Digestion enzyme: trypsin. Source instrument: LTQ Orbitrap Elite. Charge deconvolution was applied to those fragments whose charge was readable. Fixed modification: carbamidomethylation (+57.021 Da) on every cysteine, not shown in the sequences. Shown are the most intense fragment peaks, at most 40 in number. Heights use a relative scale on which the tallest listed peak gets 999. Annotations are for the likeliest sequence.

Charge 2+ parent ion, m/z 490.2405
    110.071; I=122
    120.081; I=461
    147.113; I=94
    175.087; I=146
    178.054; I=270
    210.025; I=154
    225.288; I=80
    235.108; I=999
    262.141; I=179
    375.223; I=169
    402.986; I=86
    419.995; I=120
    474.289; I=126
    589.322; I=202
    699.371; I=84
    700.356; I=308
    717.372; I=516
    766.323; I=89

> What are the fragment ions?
{"y1 +K": 147.113, "y2 +D": 262.141, "y3 +L": 375.223, "y4 +V": 474.289, "y5 +D": 589.322, "y6 +Q": 717.372, "y6-18": 699.371, "y6-17": 700.356, "a2": 235.108, "immonium F": 120.081}

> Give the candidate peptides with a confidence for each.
{"DFQDVLDK": "99%"}

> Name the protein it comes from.
RNA-splicing ligase RtcB homolog (RTCB, Q9Y3I0), residues 444 to 451.

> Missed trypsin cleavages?
The peptide contains none.

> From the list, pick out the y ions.
y1, y2, y3, y4, y5 and y6.